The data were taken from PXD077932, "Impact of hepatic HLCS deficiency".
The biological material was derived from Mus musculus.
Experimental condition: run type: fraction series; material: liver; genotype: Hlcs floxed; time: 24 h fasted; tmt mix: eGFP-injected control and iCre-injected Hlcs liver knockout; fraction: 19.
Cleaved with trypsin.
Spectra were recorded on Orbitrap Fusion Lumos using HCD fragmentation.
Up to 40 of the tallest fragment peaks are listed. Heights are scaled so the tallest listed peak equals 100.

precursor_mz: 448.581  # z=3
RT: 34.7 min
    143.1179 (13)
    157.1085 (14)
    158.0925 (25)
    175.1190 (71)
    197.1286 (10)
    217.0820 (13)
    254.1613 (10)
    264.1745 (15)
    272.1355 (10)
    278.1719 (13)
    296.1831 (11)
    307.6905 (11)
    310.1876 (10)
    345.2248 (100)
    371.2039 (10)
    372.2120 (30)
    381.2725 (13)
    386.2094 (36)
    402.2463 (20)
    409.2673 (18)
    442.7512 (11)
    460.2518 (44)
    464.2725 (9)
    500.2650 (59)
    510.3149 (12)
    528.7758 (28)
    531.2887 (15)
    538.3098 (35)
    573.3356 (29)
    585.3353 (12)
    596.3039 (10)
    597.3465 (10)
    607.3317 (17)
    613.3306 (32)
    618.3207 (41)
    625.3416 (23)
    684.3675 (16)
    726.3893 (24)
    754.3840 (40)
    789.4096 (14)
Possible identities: {"RRLESELDGLR": 0.90}
Modifications: none; Chemical formula: C55H98N20O19; Theoretical neutral mass: 1342.7317 Da; Protein's organism: Mus musculus; Precursor neutral mass: 1342.721 Da; Order taken from the database: L3-E4, S5-E6
Annotated peaks:
ion	m/z
y3	345.22
y1	175.12
b8 2+	500.27
y4	460.25
b6-NH3	754.38
b6 2+	386.21
b4-NH3	538.31
y5	573.34
b9 2+	528.78
y1-NH3	158.09
b5-NH3	625.34
b3-NH3	409.27
y6-H2O	684.37
b2 2+	157.11
y7	789.41
b4 2+	278.17
internal ES	217.08
b2-NH3	296.18
b7 2+	442.75